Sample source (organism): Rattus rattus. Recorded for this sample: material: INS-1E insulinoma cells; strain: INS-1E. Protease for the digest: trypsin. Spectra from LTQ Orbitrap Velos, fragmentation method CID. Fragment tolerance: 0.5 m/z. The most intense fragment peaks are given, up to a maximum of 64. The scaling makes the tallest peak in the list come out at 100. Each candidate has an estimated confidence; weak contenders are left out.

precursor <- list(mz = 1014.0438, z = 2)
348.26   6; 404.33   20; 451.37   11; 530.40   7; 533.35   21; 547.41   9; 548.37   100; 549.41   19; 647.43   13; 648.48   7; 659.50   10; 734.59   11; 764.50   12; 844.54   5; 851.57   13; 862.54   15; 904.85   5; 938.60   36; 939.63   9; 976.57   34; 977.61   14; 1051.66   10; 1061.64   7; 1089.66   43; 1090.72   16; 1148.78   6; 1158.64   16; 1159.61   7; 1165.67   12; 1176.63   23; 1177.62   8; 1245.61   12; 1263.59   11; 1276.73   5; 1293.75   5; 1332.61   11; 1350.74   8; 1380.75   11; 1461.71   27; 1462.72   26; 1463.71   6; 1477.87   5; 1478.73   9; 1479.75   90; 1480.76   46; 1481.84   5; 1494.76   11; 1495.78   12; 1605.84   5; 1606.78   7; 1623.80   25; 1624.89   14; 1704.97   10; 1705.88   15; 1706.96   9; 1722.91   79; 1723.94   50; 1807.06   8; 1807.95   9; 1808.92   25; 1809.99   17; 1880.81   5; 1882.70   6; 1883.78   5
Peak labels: 451.37 (y1), 548.37 (y2), 764.50 (y4), 851.57 (y5), 938.60 (y6), 1051.66 (y7), 1165.67 (y8), 1293.75 (y9), 1380.75 (y10), 1494.76 (y11), 1623.80 (y12), 404.33 (b1), 533.35 (b2), 647.43 (b3), 734.59 (b4), 862.54 (b5), 976.57 (b6), 1089.66 (b7), 1176.63 (b8), 1263.59 (b9), 1350.74 (b10), 1479.75 (b11), 530.40 (y2-18), 659.50 (y3-18), 1276.73 (y9-17), 1477.87 (y11-17), 1605.84 (y12-18), 1606.78 (y12-17), 844.54 (b5-18), 1158.64 (b8-18), 1245.61 (b9-18), 1461.71 (b11-18), 1061.64 (a7), 549.41 (y2 13C), 648.48 (b3 13C), 939.63 (y6 13C), 977.61 (b6 13C), 1090.72 (b7 13C), 1177.62 (b8 13C), 1480.76 (b11 13C), 1495.78 (y11 13C), 1624.89 (y12 13C)
Interpretation: (itraq8)-VENSQNLSSSEPK(itraq8)
Confidence: 99%
Modified residues: an iTRAQ 8-plex tag on the N-terminus and an iTRAQ 8-plex tag on K13
Calculated mass: 2026.0792 Da
Precursor error: -3.0 ppm
Share of listed intensity explained: 70%
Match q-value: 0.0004
Source protein: Ral GTPase-activating protein subunit alpha-2 (Ralgapa2, P86411)
Measured neutral mass: 2026.073 Da
Order not fixed by the main ion series: none